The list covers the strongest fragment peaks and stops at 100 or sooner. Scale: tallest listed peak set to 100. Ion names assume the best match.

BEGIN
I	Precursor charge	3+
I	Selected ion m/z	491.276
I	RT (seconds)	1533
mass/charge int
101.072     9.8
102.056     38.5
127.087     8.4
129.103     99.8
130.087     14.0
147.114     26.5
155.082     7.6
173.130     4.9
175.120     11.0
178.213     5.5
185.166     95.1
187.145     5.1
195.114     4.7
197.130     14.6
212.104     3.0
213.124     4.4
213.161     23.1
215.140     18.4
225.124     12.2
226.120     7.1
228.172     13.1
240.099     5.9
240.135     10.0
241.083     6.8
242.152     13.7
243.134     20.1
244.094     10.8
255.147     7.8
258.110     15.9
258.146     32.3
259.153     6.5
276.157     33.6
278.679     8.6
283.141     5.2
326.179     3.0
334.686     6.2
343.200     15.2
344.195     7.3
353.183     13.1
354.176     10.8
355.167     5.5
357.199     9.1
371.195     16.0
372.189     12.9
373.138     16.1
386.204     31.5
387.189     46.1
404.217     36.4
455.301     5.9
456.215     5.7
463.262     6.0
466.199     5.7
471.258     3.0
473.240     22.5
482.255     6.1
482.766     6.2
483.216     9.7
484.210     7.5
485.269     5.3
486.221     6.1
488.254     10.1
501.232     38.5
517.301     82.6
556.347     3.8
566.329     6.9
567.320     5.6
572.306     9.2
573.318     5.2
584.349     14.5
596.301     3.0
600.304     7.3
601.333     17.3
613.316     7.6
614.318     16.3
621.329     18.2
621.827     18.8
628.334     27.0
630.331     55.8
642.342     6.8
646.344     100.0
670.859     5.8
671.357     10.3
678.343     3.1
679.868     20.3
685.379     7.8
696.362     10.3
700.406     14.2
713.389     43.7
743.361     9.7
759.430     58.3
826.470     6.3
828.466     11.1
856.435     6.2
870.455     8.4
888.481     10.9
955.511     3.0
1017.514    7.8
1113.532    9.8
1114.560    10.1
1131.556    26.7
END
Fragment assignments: 147.11 y1+ +K, 276.16 y2+ +E, 404.22 y3+ +Q, 517.30 y4+ +I, 259.15 y4++, 646.34 y5+ +E, 759.43 y6+ +L, 888.48 y7+ +E, 1017.51 y8+ +E, 1131.56 y9+ +N, 630.33 y10++ +K, 679.87 y11++ +V, 213.16 b2+ +LV, 455.30 b4+ +KN, 584.35 b5+ +E, 713.39 b6+ +E, 357.20 b6++, 826.47 b7+ +L, 955.51 b8+ +E, 129.10 y1-H2O+, 130.09 y1-NH3+, 258.15 y2-H2O+, 386.20 y3-H2O+, 387.19 y3-NH3+, 628.33 y5-H2O+, 870.46 y7-H2O+, 621.33 y10-H2O++, 621.83 y10-NH3++, 670.86 y11-H2O++, 671.36 y11-NH3++, 566.33 b5-H2O+, 567.32 b5-NH3+, 696.36 b6-NH3+, 185.17 a2+, 556.35 a5+, 485.27 prec-H2O+++, 215.14 int EL-CO, 225.12 int EL-H2O, 228.17 int VK, 240.10 int QE-H2O, 242.15 int IQ, 243.13 int EL, 244.09 int NE, 258.11 int QE, 353.18 int EIQ-H2O, 354.18 int KNE-H2O, 371.20 int EIQ, 372.19 int KNE, 373.14 int NEE, 471.26 int VKNE, 486.22 int NEEL, 501.23 int KNEE, 101.07 imm Q, 102.06 imm E
Candidate sequences: {"LVKNEELEIQEK": "confident, 99%"}
Molecular formula: C64H110N16O23
Theoretical neutral mass: 1470.7930 Da
Cleavages seen: 11 of 11
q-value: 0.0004
Precursor neutral mass: 1470.806 Da
Specificity: one end was not made by the enzyme
Order not fixed by the main ion series: none

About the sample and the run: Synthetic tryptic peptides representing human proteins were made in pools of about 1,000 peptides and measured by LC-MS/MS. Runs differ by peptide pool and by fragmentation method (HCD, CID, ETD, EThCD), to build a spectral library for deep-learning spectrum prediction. Recorded for this sample: run type: standard; material: synthetic tryptic peptide pool. MS2 spectra: HCD, acquired on Orbitrap Fusion ETD. The sample consists of synthetic peptides.